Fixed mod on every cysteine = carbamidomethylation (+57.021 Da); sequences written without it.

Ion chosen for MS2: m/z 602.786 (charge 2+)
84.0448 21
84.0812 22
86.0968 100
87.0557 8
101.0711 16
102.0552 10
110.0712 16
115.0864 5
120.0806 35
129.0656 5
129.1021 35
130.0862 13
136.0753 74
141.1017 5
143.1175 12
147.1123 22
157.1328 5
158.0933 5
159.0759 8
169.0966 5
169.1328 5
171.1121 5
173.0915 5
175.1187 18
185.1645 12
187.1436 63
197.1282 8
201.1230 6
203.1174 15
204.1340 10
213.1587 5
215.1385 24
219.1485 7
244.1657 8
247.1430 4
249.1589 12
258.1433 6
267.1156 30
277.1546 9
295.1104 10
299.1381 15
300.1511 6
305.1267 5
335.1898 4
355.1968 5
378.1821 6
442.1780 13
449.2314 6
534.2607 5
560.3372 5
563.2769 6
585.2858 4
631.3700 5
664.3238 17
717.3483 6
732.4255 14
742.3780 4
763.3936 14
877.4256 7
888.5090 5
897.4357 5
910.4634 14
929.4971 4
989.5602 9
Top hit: M(+15.99)FFVTNNSTK (confident, 99%)
Formula: C53H81N13O17S; Monoisotopic mass: 1203.5594 Da; Matched intensity: 29%; Bond coverage: 7 of 9; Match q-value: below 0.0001
Interpreted peaks: 84.08 [imm(K-NH3)]; 87.06 [imm(N)]; 120.08 [imm(F)]; 129.10 [y1-H2O]; 130.09 [y1-NH3]; 147.11 [y1]; 267.12 [a2]; 295.11 [b2]; 335.19 [y3]; 378.18 [b3-CH4SO]; 442.18 [b3]; 449.23 [y4]; 563.28 [y5]; 664.32 [y6]; 763.39 [y7]; 910.46 [y8]

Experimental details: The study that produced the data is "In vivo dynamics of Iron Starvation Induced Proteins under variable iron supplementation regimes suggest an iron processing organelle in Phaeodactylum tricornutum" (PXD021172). Material from Phaeodactylum tricornutum was analysed. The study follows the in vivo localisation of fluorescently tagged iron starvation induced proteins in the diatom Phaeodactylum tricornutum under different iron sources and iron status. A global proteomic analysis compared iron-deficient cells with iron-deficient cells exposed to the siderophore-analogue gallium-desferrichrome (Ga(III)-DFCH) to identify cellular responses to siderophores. Experimental condition: material: cells. enzyme=trypsin. Mass spectrometer used: Q Exactive Plus.